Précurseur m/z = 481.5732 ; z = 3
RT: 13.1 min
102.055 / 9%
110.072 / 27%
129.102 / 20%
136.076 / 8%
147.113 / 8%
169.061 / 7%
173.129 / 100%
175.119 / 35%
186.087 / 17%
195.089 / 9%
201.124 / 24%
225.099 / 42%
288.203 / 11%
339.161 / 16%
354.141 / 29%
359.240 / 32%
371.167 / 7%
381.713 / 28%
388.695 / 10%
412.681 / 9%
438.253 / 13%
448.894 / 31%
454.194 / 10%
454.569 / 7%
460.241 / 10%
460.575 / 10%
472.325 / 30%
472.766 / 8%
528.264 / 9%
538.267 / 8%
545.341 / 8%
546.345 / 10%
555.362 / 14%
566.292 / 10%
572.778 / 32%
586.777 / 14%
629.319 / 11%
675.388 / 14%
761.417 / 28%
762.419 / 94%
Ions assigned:
| m/z | ion |
|---|---|
| 175.119 | y1 +R |
| 288.203 | y2 +L |
| 359.240 | y3 +A |
| 472.325 | y4 +L |
| 412.681 | b6^2+ |
| 555.362 | y5-CH4SO |
| 460.241 | precursor-CH4SO^3+ |
| 102.055 | E immonium |
| 110.072 | H immonium |
| 460.575 | precursor-CH4SO^3+ isotope |
Putative peptide: KNHEEE(cam)M(ox)LALR
Confidence in the match: 20%
Runners-up: KNHEE(cam)EM(ox)LALR [20%]; KNH(cam)EEEM(ox)LALR [15%]; KNHE(cam)EEM(ox)LALR [15%]
The doubt is over which residue is modified.
Observed mass: 1441.698 Da

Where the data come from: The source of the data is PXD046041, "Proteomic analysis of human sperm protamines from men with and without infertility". The sample material stems from Homo sapiens. Sample details: material: sperm; extract: acid-extracted protamines, gel bands of protamine 1 and 2. Protein digestion was performed with trypsin. Instrument: Orbitrap Fusion Lumos.